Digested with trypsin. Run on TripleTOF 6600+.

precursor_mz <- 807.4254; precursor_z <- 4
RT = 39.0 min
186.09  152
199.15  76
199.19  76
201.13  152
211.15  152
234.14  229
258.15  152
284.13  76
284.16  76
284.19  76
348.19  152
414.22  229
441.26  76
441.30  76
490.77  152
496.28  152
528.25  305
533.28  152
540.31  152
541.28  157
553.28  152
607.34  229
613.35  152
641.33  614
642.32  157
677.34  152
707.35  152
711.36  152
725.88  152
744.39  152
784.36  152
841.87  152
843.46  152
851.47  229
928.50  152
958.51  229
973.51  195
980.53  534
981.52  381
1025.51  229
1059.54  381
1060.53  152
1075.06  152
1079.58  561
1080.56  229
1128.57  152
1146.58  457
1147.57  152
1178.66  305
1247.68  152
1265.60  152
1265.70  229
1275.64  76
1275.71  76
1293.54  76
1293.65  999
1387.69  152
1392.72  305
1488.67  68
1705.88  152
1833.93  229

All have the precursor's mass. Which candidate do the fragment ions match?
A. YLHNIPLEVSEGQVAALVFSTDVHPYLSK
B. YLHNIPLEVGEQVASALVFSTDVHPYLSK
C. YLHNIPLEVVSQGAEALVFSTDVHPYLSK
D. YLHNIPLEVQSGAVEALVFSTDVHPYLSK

Choose C, YLHNIPLEVVSQGAEALVFSTDVHPYLSK. Looking at matched b and y ions, we get 14 for A, 15 for B, 20 for C and 15 for D.

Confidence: 0.99
Matched peaks: [(186.09, "internal-QG"), (234.14, "y2"), (528.25, "b4"), (540.31, "b9^2+"), (607.34, "y5"), (641.33, "b5"), (725.88, "b13^2+"), (744.39, "y13-H2O^2+"), (843.46, "y7"), (851.47, "b7"), (958.51, "y8"), (980.53, "b8"), (981.52, "y18^2+"), (1059.54, "y9"), (1079.58, "b9"), (1128.57, "y10-H2O"), (1146.58, "y10"), (1178.66, "b10"), (1247.68, "b11-H2O"), (1265.70, "b11"), (1275.64, "y11-H2O"), (1293.65, "y11"), (1392.72, "y12"), (1705.88, "y15"), (1833.93, "y17")]